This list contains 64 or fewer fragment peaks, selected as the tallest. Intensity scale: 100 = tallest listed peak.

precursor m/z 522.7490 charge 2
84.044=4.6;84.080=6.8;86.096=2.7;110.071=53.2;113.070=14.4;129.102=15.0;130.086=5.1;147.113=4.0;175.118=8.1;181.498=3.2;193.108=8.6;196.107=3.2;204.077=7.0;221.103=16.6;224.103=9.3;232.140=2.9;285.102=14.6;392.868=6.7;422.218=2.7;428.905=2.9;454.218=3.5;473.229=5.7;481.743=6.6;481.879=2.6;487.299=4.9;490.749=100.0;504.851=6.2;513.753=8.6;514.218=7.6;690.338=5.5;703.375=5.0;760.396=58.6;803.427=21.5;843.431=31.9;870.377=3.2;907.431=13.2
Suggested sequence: HM(ox)GSELAQR (confidence 99%)
Mods: oxidation on M2
Elemental formula: C41H69N15O15S
Share of listed intensity explained: 68%
Bonds covered: 5 of 8
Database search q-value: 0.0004
Protein's organism: Pisum sativum
Order taken from the database: S4-E5, L6-Q8
Assignments: 175.118 -> y(1) | 487.299 -> y(4) | 703.375 -> y(6) | 760.396 -> y(7) | 907.431 -> y(8) | 454.218 -> y(8)²⁺ | 285.102 -> b(2) | 870.377 -> b(8) | 843.431 -> y(8)-CH4SO | 422.218 -> y(8)-CH4SO²⁺ | 221.103 -> b(2)-CH4SO | 490.749 -> parent-CH4SO²⁺ | 84.044 -> immonium E-H2O | 86.096 -> immonium L/I | 110.071 -> immonium H

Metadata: Species of origin: Lathyrus oleraceus. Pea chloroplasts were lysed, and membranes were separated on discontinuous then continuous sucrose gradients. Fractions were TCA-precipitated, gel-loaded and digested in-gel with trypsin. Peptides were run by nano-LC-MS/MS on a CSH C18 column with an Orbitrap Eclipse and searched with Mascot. Conditions of this sample: material: chloroplast membrane fraction; extract: sucrose gradient membrane fraction, in-gel tryptic digest. The proteins underwent trypsin digestion. Acquisition was done on Orbitrap Eclipse.